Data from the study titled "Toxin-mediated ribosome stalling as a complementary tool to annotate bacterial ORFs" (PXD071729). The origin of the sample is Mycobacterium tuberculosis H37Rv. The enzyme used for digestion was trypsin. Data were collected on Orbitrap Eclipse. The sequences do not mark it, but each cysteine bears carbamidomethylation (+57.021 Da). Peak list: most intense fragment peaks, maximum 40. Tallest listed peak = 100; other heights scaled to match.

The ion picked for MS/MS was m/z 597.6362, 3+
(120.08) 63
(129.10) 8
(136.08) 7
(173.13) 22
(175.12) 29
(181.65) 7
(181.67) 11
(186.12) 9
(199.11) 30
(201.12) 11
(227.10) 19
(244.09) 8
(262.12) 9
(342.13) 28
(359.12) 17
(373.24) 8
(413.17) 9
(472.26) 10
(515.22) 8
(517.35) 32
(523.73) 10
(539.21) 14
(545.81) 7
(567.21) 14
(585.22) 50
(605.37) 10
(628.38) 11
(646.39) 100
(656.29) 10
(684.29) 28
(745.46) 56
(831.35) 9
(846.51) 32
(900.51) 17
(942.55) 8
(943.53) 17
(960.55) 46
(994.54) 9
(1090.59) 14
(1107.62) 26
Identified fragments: 646.39 -> y5; 120.08 -> imm. F; 745.46 -> y6; 585.22 -> b6; 960.55 -> y8; 517.35 -> y4; 846.51 -> y7; 199.11 -> a2; 175.12 -> y1; 684.29 -> b7; 342.13 -> b3; 1107.62 -> y9; 173.13 -> TV-CO internal; 227.10 -> b2; 943.53 -> y8-NH3; 359.12 -> DAGD internal; 1090.59 -> y9-NH3; 567.21 -> b6-H2O; 201.12 -> TV internal; 628.38 -> y5-H2O; 472.26 -> y8-NH3²⁺; 656.29 -> a7; 413.17 -> b4; 831.35 -> b8; 262.12 -> FN internal; 244.09 -> DAG internal; 373.24 -> y6²⁺; 942.55 -> y8-H2O
Leading candidate: PEDAGDVFNTVETIKR - 99%
Calculated mass: 1789.8846 Da
Precursor error: +1.2 ppm
Share of listed intensity explained: 86%
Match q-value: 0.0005
Protein: Probable fatty oxidation protein FadB (fadB, O53872)
Taxon: Mycobacterium tuberculosis
Neutral mass: 1789.887 Da